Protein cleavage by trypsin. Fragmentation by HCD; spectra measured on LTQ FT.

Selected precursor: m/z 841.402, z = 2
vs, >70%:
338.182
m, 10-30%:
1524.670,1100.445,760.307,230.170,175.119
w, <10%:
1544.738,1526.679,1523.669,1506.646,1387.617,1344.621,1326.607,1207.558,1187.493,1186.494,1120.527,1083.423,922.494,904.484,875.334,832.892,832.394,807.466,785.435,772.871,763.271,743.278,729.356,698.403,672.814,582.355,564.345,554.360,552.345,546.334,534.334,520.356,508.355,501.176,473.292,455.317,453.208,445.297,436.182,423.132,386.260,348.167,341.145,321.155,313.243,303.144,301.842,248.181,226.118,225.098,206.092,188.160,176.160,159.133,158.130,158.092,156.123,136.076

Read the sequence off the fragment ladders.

At charge 2+, a precursor m/z of 841.402 gives a neutral mass of 1680.789 Da.

y ladder as read from the C-terminus, with water plus a proton (19.018) as the base:
y1 175.119: +156.101 = R
y2 338.182: +163.063 = Y
y3 453.208: +115.026 = D
y5 760.307: +307.099 = a gap, perhaps C(+57.02) + F
y6 875.334: +115.027 = D
y8 1100.445: +225.111 = a gap, perhaps P + Q
y10 1544.738: +444.293 = a gap, perhaps K(+229.16) + S
The gap from the last y ion to the whole peptide (MH+) is 137.06, which corresponds to H

Here is the b series, read from the N-terminus and starting from a proton (1.007):
b2 225.098: +224.091 = a gap, perhaps H + S
b3 582.355: +357.257 = K(+229.16)
b5 807.466: +225.111 = a gap, perhaps P + Q
b6 922.494: +115.028 = D
b 1344.621: +422.127 = a gap that this step does not resolve
What remains between the final b ion and the whole peptide (MH+, less water)? 319.17 = a gap, perhaps R + Y

From b 225.098, y 1544.738 and the neutral mass: 87.03 = S

Reading, N- to C-terminus: HSK[TMT6plex]<gap 225.111>D<gap 307.099>DYR (unresolved stretches are given as masses).

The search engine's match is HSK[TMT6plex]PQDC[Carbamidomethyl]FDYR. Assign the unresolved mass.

PQ accounts for the 225.111 gap (calc. 225.111).
C[Carbamidomethyl]F accounts for the 307.099 gap (calc. 307.099).
The whole peptide comes to 1680.788 Da, against 1680.789 measured.

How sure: almost certain
Peak identities:
175.119 → y1
338.182 → y2
453.208 → y3
760.307 → y5
875.334 → y6
1100.445 → y8
729.356 → y9^2+
1544.738 → y10
772.871 → y10^2+
225.098 → b2
582.355 → b3
807.466 → b5
922.494 → b6
1344.621 → b9
672.814 → b9^2+
158.092 → y1-17
321.155 → y2-17
436.182 → y3-17
743.278 → y5-17
1083.423 → y8-17
564.345 → b3-18
904.484 → b6-18
1326.607 → b9-18
554.360 → a3
832.394 → precursor-18^2+
832.892 → precursor-17^2+
226.118 → internal PQ
341.145 → internal PQD
423.132 → internal DC[Carbamidomethyl]F
445.297 → internal SK[TMT6plex]
455.317 → internal K[TMT6plex]P
501.176 → internal PQDC[Carbamidomethyl]
698.403 → internal K[TMT6plex]PQD
763.271 → internal PQDC[Carbamidomethyl]FD
136.076 → Imm-Y
230.170 → intact tag